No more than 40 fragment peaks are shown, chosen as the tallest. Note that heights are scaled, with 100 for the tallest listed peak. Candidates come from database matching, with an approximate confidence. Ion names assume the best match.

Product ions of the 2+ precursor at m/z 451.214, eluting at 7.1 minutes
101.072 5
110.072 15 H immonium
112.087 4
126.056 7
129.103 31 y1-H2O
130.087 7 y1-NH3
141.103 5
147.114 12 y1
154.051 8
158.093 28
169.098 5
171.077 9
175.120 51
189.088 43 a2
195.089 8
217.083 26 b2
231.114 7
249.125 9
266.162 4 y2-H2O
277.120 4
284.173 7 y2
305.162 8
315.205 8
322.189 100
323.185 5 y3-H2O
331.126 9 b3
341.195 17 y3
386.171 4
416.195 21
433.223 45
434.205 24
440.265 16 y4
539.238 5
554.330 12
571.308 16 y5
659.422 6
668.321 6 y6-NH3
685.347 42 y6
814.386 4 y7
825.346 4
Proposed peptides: {"SENMVGHK": "secure, 99%"}
PTMs: none; Formula: C36H60N12O13S; Monoisotopic mass: 900.4124 Da; Share of listed intensity explained: 40%; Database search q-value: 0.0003; From protein: Small ribosomal subunit protein uS19 (rpsS, A0A4P6I3I0); Protein positions: 63-70; Termini: one end was not made by the enzyme

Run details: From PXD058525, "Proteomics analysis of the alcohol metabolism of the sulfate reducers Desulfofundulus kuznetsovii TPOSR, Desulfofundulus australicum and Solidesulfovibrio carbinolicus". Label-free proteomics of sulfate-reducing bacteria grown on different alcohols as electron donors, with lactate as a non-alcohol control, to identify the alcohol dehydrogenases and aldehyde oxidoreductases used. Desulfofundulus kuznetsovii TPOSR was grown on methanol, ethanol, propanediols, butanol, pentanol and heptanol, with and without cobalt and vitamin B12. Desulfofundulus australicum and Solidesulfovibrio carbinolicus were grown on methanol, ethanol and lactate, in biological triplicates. Sample details: material: cells; genotype: wild type; treatment: electron donor: methanol; dose: 20 mM; medium: sulfate basal medium with cobalt and vitamin B12; time: mid-exponential phase. The protease here was trypsin. Acquisition: HCD on Orbitrap Exploris 480.